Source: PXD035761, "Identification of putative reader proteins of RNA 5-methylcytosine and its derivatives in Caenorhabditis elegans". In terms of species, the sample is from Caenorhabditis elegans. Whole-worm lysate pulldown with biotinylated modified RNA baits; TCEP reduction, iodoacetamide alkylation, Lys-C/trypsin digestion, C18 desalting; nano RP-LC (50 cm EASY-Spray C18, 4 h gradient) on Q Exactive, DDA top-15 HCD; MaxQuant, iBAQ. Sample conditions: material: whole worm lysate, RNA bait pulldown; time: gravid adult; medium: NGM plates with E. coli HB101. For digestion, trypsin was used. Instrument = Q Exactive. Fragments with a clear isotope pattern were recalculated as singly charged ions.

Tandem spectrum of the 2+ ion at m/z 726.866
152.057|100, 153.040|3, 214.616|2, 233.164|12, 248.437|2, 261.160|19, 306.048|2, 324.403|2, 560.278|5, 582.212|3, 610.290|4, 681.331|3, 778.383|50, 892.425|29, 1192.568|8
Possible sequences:
* LFATQNPAGSYAGR (prob. 0.90)
Modified residues: none
Calculated monoisotopic mass: 1451.7157 Da
Share of listed intensity explained: 51%
Bonds covered: 5 of 13
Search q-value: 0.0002
Fragment ions: 233.164 (a2), 261.160 (b2), 610.290 (y6), 681.331 (y7), 778.383 (y8), 892.425 (y9), 1192.568 (y12)